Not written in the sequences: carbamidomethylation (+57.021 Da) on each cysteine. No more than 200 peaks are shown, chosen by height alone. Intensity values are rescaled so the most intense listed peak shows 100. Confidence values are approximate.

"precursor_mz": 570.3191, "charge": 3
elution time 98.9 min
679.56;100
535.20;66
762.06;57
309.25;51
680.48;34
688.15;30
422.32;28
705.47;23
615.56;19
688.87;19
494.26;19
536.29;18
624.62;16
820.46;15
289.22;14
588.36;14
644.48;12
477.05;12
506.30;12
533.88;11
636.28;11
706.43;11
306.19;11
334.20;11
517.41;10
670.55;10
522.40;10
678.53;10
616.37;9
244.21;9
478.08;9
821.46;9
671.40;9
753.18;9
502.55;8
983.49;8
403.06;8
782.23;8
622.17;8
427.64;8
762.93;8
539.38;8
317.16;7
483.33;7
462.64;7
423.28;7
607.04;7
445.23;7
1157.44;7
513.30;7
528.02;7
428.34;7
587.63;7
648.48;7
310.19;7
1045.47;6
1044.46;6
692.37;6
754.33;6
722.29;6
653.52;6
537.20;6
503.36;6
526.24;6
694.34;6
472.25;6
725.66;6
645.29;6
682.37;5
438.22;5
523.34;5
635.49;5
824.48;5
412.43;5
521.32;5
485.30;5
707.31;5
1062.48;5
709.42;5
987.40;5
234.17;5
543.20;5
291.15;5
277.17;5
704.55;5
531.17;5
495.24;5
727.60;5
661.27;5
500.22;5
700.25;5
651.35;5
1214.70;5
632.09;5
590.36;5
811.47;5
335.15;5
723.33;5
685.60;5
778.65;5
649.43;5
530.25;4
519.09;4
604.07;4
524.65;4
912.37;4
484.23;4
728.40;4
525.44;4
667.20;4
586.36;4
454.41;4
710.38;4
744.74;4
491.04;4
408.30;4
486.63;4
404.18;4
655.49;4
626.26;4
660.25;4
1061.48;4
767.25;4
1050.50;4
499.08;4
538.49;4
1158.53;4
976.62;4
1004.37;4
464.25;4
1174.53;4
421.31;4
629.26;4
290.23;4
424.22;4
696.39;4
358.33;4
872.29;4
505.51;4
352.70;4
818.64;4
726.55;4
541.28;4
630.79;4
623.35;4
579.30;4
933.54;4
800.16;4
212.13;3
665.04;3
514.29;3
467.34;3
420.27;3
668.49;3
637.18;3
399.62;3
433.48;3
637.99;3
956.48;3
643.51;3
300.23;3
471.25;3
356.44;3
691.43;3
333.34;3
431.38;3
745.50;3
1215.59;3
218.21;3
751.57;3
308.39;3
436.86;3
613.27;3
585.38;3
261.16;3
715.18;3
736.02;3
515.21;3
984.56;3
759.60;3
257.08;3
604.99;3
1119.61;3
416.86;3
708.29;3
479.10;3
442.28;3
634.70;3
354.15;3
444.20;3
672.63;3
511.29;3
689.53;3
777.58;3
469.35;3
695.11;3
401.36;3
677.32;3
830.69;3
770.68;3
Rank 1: WFQQK[+8.0142]YDGIILPGK[+8.0142] - 0.99
Mods: a heavy SILAC label on K5 and a heavy SILAC label on K14
Elemental formula: C70[13C]12H121N15[15N]4O20
Monoisotopic mass: 1707.9319 Da
Bonds covered: 12 of 13
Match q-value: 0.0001
Source protein: Large ribosomal subunit protein uL5 (RPL11, P62913)
Species: Homo sapiens
Order not fixed by the main ion series: G13-K14
Peak identities: 212.13 y2; 306.19 a2; 309.25 y3; 334.20 b2; 422.32 y4; 423.28 y4 13C; 517.41 y5-H2O; 522.40 b8-H2O(2+); 535.20 y5; 536.29 y5 13C; 590.36 b4; 615.56 y11-H2O(2+); 624.62 y11(2+); 644.48 b10(2+); 648.48 y6; 679.56 y12-H2O(2+); 688.15 y12(2+); 705.47 y7; 706.43 y7 13C; 753.18 y13-H2O(2+); 762.06 y13(2+); 820.46 y8; 821.46 y8 13C; 983.49 y9; 984.56 y9 13C; 1061.48 b8

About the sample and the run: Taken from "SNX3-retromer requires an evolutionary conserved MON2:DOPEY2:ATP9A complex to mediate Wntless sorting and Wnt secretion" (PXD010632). In terms of species, the sample is from Homo sapiens. Recorded for this sample: strain: RPE-1; material: cell lysate; extract: GFP nanotrap immunoprecipitation; silac channels: GFP (light), GFP-SNX3 (medium), GFP-SNX12 (heavy). The enzyme used for digestion was trypsin. Fragmentation by CID; spectra measured on LTQ Orbitrap Velos. Fragment masses are of low resolution, good to about 0.5 m/z.